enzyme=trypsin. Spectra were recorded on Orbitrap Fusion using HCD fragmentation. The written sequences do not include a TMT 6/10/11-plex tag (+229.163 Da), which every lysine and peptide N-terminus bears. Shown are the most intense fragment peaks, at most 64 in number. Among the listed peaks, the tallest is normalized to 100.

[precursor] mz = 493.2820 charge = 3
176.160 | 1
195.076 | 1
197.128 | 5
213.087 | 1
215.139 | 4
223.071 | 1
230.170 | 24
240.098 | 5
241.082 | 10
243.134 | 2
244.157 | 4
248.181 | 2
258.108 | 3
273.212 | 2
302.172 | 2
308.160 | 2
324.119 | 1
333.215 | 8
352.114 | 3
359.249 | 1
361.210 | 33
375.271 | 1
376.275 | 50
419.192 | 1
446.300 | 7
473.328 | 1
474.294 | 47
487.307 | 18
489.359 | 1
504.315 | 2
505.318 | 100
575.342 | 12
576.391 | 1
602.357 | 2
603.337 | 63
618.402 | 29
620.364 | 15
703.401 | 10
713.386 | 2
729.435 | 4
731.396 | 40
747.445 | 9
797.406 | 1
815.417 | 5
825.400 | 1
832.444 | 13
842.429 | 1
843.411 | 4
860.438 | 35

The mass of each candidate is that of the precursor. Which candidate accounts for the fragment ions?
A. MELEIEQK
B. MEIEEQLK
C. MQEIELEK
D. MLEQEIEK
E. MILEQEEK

Answer: D (MLEQEIEK).

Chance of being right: 0.99
Explained peaks: 376.275 y1+; 505.318 y2+; 618.402 y3+; 747.445 y4+; 361.210 b1+; 474.294 b2+; 603.337 b3+; 731.396 b4+; 860.438 b5+; 359.249 y1-NH3+; 487.307 y2-H2O+; 244.157 y2-H2O++; 729.435 y4-H2O+; 713.386 b4-H2O+; 842.429 b5-H2O+; 843.411 b5-NH3+; 333.215 a1+; 446.300 a2+; 575.342 a3+; 703.401 a4+; 832.444 a5+; 215.139 internal LE-CO; 240.098 internal EQ-H2O; 243.134 internal LE; 258.108 internal EQ; 230.170 intact tag